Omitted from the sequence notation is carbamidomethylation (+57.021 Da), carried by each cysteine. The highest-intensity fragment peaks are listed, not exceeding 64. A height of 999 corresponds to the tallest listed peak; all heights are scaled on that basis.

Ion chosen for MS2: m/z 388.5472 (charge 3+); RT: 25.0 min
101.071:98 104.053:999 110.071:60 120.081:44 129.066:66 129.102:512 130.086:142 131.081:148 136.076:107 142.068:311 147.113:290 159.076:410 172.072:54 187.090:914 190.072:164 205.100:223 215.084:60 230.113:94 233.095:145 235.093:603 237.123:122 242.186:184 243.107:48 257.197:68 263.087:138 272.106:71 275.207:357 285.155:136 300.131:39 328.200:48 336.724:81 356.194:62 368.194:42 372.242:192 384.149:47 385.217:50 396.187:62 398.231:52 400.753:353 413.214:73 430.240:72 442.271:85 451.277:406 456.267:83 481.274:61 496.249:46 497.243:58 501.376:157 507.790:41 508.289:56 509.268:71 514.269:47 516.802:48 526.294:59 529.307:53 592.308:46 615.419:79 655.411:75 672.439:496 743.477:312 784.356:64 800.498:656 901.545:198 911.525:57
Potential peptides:
* MMTGAGNILKK [99%]
Modified residues: none | Calculated mass: 1162.6202 Da | Precursor mass error: -0.4 ppm | Backbone bonds with an ion: 9 of 10 | Order not fixed by the main ion series: none
Assigned peaks:
y1 147.113
y2 275.207
y4 501.376
y5 615.419
y6 672.439
y6++ 336.724
y7 743.477
y7++ 372.242
y8 800.498
y8++ 400.753
y9 901.545
y9++ 451.277
y10++ 516.802
b2 263.087
b10++ 509.268
y1-H2O 129.102
y1-NH3 130.086
y2-H2O 257.197
y6-NH3 655.411
y9-H2O++ 442.271
y10-H2O++ 507.790
y10-NH3++ 508.289
a2 235.093
int(GA-CO) 101.071
int(GA) 129.066
int(TG-CO) 131.081
int(TG) 159.076
int(GN) 172.072
int(MT-CO) 205.100
int(MT-H2O) 215.084
int(TGA) 230.113
int(MT) 233.095
int(LK) 242.186
int(AGN) 243.107
int(GNI) 285.155
int(GAGN) 300.131
int(AGNI) 356.194
Imm-M 104.053

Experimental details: Experimental condition: run type: standard; material: synthetic tryptic peptide pool. Recorded with HCD fragmentation (instrument: Orbitrap Fusion ETD). No biological sample was used; the peptides were synthesised.